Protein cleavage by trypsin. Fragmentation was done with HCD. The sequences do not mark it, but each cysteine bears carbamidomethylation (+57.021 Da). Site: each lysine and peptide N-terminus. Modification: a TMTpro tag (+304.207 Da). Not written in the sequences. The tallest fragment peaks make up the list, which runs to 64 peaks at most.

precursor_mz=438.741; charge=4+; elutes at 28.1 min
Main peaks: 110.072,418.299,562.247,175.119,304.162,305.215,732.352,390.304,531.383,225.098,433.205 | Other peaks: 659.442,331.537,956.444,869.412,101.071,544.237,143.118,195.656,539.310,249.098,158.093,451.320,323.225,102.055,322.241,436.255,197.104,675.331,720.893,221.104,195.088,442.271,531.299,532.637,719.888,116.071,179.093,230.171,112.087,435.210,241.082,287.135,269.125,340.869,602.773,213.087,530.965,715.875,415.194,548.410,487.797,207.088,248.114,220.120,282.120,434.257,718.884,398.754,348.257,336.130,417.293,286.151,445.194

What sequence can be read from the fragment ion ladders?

Precursor at m/z 438.741 and 4+, hence neutral mass 1750.935 Da.

Stepping through the y ions from the C-terminus, beginning from water plus a proton (19.018):
y1 175.119: +156.101 = R
y2 304.162: +129.043 = E
y3 433.205: +129.043 = E
y4 562.247: +129.042 = E
y5 675.331: +113.084 = L/I
y6 732.352: +57.021 = G
y7 869.412: +137.060 = H
y8 956.444: +87.032 = S
Intact peptide (MH+) less the final y ion: 795.50 = residues not identified by this step

b ladder, starting at 1.007 for a proton, read from the N-terminus:
b1 418.299: +417.292 = L/I with the terminal +304.21
b2 531.383: +113.084 = L/I
b3 659.442: +128.059 = Q

Across the two ladders, b 659.442 to the complement of y 956.444: 137.06 = H

ILQHSHGIEEER matches; calculated mass 1750.929 Da. The masses do not tell L from I, so that choice is not read from the ladders.

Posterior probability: 0.99
Fragment assignments: 110.072: H immonium, 418.299: b1+, 562.247: y4+, 175.119: y1+, 304.162: y2+, 305.215: tag ion, 732.352: y6+, 390.304: a1+, 531.383: b2+, 225.098: internal HS, 433.205: y3+, 659.442: b3+, 956.444: y8+, 869.412: y7+, 101.071: Q immonium, 544.237: y4-H2O+, 539.310: b7++, 158.093: y1-NH3+, 102.055: E immonium, 197.104: internal HS-CO, 675.331: y5+, 195.088: internal HG, 442.271: b5++, 112.087: R-NH3 immonium, 435.210: y7++, 287.135: y2-NH3+, 340.869: b6+++, 602.773: y10-NH3++, 415.194: y3-H2O+, 207.088: internal HS-H2O, 282.120: internal SHG, 398.754: b4++, 286.151: y2-H2O+